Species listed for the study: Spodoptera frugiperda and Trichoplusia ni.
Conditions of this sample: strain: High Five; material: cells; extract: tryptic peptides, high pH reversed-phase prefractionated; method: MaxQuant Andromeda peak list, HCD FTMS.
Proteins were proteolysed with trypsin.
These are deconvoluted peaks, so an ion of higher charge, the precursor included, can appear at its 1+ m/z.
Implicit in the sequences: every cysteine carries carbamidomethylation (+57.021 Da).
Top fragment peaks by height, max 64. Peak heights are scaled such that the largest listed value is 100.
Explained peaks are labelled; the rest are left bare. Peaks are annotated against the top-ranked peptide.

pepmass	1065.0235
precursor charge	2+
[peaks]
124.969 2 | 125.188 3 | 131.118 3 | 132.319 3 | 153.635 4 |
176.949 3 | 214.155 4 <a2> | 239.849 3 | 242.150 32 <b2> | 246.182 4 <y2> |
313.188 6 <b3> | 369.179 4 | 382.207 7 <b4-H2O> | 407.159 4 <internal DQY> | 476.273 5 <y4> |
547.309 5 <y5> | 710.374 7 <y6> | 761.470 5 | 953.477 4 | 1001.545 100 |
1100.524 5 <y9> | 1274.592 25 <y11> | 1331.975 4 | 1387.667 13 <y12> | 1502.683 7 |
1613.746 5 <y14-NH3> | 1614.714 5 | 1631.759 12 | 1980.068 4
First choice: LQASVQDLSSFDQYATEVK [99%]
Mods: none | Elemental formula: C93H145N23O34 | Intensity explained: 42% | Backbone bonds with an ion: 9 of 18